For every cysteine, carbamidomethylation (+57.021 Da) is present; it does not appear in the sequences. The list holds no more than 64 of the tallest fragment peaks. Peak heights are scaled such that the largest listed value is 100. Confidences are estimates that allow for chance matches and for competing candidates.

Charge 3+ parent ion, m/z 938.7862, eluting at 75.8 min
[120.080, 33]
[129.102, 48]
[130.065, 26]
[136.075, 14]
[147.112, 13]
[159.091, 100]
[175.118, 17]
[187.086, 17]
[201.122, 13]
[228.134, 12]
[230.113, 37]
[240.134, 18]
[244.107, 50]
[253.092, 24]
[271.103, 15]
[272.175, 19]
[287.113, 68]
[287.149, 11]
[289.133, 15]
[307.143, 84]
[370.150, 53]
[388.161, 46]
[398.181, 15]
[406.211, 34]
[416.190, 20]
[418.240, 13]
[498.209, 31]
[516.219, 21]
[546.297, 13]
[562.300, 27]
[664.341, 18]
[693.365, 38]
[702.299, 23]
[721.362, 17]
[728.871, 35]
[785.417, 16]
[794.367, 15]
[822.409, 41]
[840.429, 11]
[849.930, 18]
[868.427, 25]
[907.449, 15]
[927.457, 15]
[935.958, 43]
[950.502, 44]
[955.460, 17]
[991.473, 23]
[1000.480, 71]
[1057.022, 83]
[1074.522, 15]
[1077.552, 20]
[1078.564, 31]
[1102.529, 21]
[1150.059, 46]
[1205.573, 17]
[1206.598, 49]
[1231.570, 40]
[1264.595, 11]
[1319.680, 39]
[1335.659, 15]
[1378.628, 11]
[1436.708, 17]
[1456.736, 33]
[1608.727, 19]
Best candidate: [Carbamyl]-GWTQWIEGDELHLEMRVEGVVCK
Confidence: 99%
Molecular formula: C123H188N34O38S2
Precursor mass error: +3.6 ppm
Matched intensity: 63%
Backbone bonds with an ion: 17 of 22
Protein: Retinol-binding protein 1 (RBP1, P09455)
Location: 106-128
Measured neutral mass: 2813.337 Da
Order not shown by the fragments: G1-W2, M15-E18, G19-V20
Peak annotations:
  159.091 imm(W)
  307.143 y(2)
  1057.022 y(18)²⁺
  1000.480 y(17)²⁺
  287.113 b(2)
  370.150 b(3)-H2O
  1206.598 y(10)
  129.102 y(1)-H2O
  388.161 b(3)
  1150.059 y(19)²⁺
  935.958 y(16)²⁺
  1319.680 y(11)
  230.113 int. TQ
  728.871 y(12)²⁺
  406.211 y(3)
  1456.736 y(12)
  498.209 b(4)-H2O
  562.300 y(5)
  991.473 y(17)-H2O²⁺
  702.299 b(5)
  516.219 b(4)
  1077.552 y(9)
  416.190 int. WTQ
  1608.727 b(13)
  849.930 y(14)²⁺
  1205.573 y(20)-NH3²⁺
  785.417 y(13)²⁺
  907.449 y(15)²⁺
  398.181 int. WTQ-H2O
  289.133 y(2)-H2O
  147.112 y(1)

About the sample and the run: Species: Homo sapiens. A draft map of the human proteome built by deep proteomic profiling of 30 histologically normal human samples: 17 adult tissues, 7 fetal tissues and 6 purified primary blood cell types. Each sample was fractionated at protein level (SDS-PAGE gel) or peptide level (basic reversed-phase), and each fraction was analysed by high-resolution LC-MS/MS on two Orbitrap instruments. Experimental condition: clinical group: histologically normal; time: fetal; material: testis; extract: basic reversed-phase peptide fractionation; method: basic reversed-phase fractionation, LTQ Orbitrap Elite; fraction: 29. Peptides were generated by digestion with trypsin. Frag. method: HCD.